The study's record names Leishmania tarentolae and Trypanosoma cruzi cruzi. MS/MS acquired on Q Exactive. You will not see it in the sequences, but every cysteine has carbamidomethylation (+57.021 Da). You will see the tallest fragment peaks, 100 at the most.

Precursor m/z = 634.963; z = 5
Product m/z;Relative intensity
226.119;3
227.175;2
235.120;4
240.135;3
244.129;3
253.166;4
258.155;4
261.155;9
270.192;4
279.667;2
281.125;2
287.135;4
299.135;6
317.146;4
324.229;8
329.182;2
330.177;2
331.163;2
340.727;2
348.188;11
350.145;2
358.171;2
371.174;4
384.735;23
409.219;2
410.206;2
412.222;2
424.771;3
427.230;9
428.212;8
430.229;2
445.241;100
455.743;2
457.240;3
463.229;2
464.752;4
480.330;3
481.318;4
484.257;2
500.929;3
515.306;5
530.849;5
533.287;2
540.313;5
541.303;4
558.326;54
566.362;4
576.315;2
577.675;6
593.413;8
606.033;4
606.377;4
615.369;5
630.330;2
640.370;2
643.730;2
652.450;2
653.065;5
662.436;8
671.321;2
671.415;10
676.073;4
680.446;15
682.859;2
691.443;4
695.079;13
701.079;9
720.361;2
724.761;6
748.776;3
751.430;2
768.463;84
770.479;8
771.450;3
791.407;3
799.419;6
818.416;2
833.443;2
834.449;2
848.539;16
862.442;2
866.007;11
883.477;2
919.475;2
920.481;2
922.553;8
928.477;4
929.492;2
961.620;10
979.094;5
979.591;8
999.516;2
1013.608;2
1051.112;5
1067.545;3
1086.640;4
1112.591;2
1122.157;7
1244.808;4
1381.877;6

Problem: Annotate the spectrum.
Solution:
y2	261.155
y3	348.188
y4	445.241
y5	558.326
y5^2	279.667
y6	671.415
y7	768.463
y7^2	384.735
y8^2	464.752
b2	270.192
b4	480.330
b5	593.413
b6	680.446
b6^2	340.727
b8	848.539
b8^2	424.771
b9	961.620
b9^2	481.318
b10^2	530.849
b11^2	566.362
b12	1244.808
b13	1381.877
b13^2	691.443
b16^2	866.007
b16^3	577.675
b17^2	922.553
b17^3	615.369
b18^2	979.094
b18^3	653.065
b20^2	1051.112
b20^3	701.079
b21^2	1086.640
b21^3	724.761
b22^2	1122.157
y2-17	244.129
y3-18	330.177
y3-17	331.163
y4-18	427.230
y4-17	428.212
y5-18	540.313
y5-17	541.303
y7-17	751.430
y8-18^2	455.743
b2-17	253.166
b6-18	662.436
b19-18^2	1013.608
a6	652.450
LL internal	227.175
HP internal	235.120
PSN-18 internal	281.125
SGAA internal	287.135
PSN internal	299.135
PLL internal	324.229
LSGA internal	329.182
PHD internal	350.145
CPI internal	371.174
LPSN internal	412.222
PHDI internal	463.229
CPIL internal	484.257
PHDIL internal	576.315
b18^2 iso1	979.591

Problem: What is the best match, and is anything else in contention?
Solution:
1. LRPLLSPAIVALHPHDILSGAACPILPSNK	secure